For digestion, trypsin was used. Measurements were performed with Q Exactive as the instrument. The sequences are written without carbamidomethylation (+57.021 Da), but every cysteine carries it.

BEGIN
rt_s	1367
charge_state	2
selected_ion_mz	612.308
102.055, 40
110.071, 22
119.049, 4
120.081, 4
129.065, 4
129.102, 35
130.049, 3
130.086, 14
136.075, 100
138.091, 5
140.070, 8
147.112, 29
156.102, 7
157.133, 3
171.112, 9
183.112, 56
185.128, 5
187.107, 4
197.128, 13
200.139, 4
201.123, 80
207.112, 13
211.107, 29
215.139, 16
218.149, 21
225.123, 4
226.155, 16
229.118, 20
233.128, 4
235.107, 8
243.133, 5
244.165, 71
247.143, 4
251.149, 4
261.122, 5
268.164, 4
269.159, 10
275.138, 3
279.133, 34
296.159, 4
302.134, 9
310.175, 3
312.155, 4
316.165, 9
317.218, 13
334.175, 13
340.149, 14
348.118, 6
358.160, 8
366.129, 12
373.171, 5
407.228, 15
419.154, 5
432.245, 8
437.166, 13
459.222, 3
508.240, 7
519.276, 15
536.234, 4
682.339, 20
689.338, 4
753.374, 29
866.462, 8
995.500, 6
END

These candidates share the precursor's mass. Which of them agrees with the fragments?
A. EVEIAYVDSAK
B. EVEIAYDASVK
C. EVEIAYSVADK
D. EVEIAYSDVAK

D, EVEIAYSDVAK.

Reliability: 99%
Matched peaks: 102.06 [a1], 129.10 [y1-H2O], 130.09 [y1-NH3], 136.08 [imm(Y)], 147.11 [y1], 157.13 [internal IA-CO], 171.11 [internal VA], 185.13 [internal IA], 200.14 [y2-H2O], 201.12 [a2], 207.11 [internal AY-CO], 211.11 [b2-H2O], 215.14 [internal EI-CO], 218.15 [y2], 225.12 [internal EI-H2O], 229.12 [b2], 235.11 [internal AY], 243.13 [internal EI], 302.13 [internal SDV], 317.22 [y3], 340.15 [b3-H2O], 348.12 [internal YSD-H2O], 358.16 [b3], 366.13 [internal YSD], 373.17 [internal SDVA], 432.25 [y4], 437.17 [internal AYSD], 519.28 [y5], 682.34 [y6], 753.37 [y7], 866.46 [y8], 995.50 [y9]